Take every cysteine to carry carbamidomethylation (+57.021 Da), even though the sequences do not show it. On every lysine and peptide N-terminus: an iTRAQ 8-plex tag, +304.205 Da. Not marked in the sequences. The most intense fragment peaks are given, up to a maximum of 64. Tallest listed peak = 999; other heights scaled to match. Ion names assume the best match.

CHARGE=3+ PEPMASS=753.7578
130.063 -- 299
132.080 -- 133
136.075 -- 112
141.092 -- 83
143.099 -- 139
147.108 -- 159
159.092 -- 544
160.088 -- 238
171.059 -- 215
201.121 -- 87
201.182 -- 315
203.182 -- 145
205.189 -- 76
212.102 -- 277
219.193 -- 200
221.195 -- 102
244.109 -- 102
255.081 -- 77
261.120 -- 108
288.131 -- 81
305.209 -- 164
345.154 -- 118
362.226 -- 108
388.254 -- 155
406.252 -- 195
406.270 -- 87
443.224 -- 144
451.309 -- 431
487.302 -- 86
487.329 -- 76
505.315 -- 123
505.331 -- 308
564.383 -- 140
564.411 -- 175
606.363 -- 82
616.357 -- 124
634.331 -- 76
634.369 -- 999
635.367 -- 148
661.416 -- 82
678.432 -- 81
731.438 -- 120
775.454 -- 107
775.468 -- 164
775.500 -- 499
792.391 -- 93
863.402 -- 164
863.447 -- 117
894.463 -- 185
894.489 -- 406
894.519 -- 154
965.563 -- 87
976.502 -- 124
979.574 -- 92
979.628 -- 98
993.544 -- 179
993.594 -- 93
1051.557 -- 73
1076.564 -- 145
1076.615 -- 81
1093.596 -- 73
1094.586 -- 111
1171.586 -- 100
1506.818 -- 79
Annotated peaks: 564.411 [y2] | 678.432 [y3] | 775.500 [y4] | 388.254 [y4++] | 979.574 [y6] | 505.331 [b2] | 634.369 [b3] | 731.438 [b4] | 894.489 [b5] | 993.544 [b6] | 1094.586 [b7] | 661.416 [y3-NH3] | 616.357 [b3-H2O] | 965.563 [a6] | 345.154 [TWG internal] | 136.075 [immonium Y] | 159.092 [immonium W] | 635.367 [b3 iso1]
Sequence: TVEPYVTWGFPNLK
Posterior probability: 99%
Modified residues: only the fixed ones; Formula: C94[13C]14H163N23[15N]2O27; Monoisotopic mass: 2258.2561 Da; Share of listed intensity explained: 40%; Cleavages seen: 10 of 13; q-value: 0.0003; From protein: Large ribosomal subunit protein uL30-like 1 (Rpl7l1, Q9D8M4); Position in protein: 133-146; Protein's organism: Mus musculus

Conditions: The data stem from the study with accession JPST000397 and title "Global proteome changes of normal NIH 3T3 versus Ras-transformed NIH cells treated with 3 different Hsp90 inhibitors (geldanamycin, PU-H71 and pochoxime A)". Species: Mus musculus. The sample: material: cultured fibroblast cells; time: 24 h treatment; medium: DMEM with 10% fetal bovine serum; mixed in run: normal NIH-3T3 and Ras-transformed NIH-3T3 cells treated with vehicle (DMSO), geldanamycin, PU-H71 or pochoxime A. Cleavage enzyme: trypsin. Instrument: TripleTOF 5600.